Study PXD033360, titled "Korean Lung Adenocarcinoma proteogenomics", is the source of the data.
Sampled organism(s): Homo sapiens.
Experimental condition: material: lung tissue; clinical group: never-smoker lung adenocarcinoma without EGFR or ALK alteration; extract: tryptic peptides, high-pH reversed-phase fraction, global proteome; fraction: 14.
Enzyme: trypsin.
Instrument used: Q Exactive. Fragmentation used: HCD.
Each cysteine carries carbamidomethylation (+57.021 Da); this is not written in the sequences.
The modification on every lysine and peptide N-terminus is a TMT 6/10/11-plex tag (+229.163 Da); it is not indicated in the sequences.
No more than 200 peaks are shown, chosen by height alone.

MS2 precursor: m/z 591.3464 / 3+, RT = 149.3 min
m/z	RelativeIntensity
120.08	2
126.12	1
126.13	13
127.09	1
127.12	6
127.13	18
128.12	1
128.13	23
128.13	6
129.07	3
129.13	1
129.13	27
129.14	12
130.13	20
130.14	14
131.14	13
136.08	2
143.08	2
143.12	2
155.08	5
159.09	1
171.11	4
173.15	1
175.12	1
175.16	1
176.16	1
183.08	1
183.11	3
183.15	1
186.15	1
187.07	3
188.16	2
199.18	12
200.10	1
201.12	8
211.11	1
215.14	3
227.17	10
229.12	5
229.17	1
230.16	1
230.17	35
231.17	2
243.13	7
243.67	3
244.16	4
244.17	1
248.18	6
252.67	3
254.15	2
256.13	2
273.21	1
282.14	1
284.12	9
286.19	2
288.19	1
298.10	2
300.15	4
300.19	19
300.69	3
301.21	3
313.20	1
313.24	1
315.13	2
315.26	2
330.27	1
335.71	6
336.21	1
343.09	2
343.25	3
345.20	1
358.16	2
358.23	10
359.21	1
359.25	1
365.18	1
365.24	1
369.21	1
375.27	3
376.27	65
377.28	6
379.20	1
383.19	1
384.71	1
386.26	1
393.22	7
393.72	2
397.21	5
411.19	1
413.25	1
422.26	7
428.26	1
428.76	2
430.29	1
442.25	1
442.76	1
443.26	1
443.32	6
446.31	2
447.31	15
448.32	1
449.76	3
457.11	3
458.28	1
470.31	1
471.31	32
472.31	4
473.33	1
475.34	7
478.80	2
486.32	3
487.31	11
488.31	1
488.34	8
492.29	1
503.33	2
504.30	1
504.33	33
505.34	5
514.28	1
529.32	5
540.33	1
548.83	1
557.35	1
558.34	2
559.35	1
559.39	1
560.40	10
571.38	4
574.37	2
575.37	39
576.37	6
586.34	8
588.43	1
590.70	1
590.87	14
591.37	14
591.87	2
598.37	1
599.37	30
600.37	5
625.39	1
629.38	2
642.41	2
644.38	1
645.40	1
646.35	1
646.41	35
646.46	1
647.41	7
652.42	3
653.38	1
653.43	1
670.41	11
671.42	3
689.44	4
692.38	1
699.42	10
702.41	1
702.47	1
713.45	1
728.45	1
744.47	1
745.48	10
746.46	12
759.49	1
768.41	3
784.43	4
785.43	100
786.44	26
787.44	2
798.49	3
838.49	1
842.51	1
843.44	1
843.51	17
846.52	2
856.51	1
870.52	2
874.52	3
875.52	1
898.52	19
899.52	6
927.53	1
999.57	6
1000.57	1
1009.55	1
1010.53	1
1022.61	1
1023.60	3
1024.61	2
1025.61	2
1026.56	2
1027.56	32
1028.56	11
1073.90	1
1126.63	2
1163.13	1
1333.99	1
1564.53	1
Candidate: AGLQADLEVAAQK
Reliability: high
Formula: C72[13C]8H136N18[15N]2O24 | Precursor error: -4.0 ppm | Explained intensity: 70% | Protein match: Envoplakin (EVPL, Q92817) | Protein positions: 987-999 | Organism: Homo sapiens | Stretches of unproven order: none
What each peak is:
  376.27 y1
  504.33 y2
  252.67 y2^2
  575.37 y3
  288.19 y3^2
  646.41 y4
  745.48 y5
  874.52 y6
  301.21 b1
  358.23 b2
  471.31 b3
  599.37 b4
  670.41 b5
  785.43 b6
  898.52 b7
  1027.56 b8
  1126.63 b9
  359.25 y1-17
  486.32 y2-18
  487.31 y2-17
  244.16 y2-17^2
  558.34 y3-17
  629.38 y4-17
  728.45 y5-17
  856.51 y6-18
  428.76 y6-18^2
  653.38 b5-17
  768.41 b6-17
  1009.55 b8-18
  1010.53 b8-17
  273.21 a1
  443.32 a3
  571.38 a4
  642.41 a5
  870.52 a7
  999.57 a8
  143.08 internal AA
  143.12 internal GL-28
  171.11 internal GL
  187.07 internal AD
  200.10 internal QA
  201.12 internal DL-28
  215.14 internal LE-28
  229.12 internal DL
  243.13 internal LE
  300.15 internal ADL
  315.13 internal QAD
  358.16 internal DLE
  230.17 whole tag
  126.12 tag reporter
  126.13 tag reporter
  127.12 tag reporter
  127.13 tag reporter
  128.12 tag reporter
  128.13 tag reporter
  128.13 tag reporter
  129.13 tag reporter
  129.13 tag reporter
  129.14 tag reporter
  130.13 tag reporter
  130.14 tag reporter
  131.14 tag reporter
  231.17 whole tag 13C
  377.28 y1 13C
  472.31 b3 13C
  488.31 y2-17 13C
  505.34 y2 13C
  559.35 y3-17 13C
  576.37 y3 13C
  600.37 b4 13C
  647.41 y4 13C
  786.44 b6 13C
  787.44 b6 13C2
  875.52 y6 13C
  899.52 b7 13C
  1000.57 a8 13C
  1028.56 b8 13C